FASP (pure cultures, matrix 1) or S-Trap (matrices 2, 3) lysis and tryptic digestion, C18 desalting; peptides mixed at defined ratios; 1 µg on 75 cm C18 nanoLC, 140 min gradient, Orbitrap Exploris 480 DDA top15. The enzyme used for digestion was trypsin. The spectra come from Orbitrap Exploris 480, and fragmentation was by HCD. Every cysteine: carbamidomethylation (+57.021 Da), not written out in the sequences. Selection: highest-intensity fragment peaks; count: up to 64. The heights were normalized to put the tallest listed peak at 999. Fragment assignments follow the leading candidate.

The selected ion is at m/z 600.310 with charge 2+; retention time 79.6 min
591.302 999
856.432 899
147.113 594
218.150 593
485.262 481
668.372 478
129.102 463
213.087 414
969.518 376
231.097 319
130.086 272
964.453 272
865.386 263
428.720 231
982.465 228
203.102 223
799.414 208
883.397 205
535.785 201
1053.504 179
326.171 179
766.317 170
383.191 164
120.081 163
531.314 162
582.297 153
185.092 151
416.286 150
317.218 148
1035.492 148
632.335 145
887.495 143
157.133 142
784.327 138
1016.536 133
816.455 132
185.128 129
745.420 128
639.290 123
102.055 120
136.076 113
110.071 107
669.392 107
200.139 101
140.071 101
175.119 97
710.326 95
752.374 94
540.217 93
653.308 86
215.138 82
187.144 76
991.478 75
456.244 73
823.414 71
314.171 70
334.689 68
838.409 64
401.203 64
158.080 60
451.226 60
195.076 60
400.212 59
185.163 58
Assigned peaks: a1 (102.055); immonium H (110.071); y1-H2O (129.102); y1-NH3 (130.086); y1 (147.113); internal TL-CO (187.144); y2-H2O (200.139); a2 (203.102); b2-H2O (213.087); internal TL (215.138); y2 (218.150); b2 (231.097); internal DVV (314.171); y3 (317.218); b3-H2O (326.171); y6^2 (334.689); b4-H2O (383.191); y7^2 (400.212); b4 (401.203); y4 (416.286); y8^2 (428.720); internal HDVV (451.226); y9^2 (485.262); y5 (531.314); y10^2 (535.785); precursor-H2O^2 (591.302); y6 (668.372); b7-H2O (766.317); b7 (784.327); y7 (799.414); y8 (856.432); b8-H2O (865.386); b8 (883.397); b9-H2O (964.453); y9 (969.518); b9 (982.465); b10-H2O (1035.492); b10 (1053.504)
Proposed peptides:
* ETLGMHDVVAK, probability 99%
Formula: C51H86N14O17S; Calculated mass: 1198.6016 Da; Share of listed intensity explained: 78%; Cleavages seen: 10 of 10; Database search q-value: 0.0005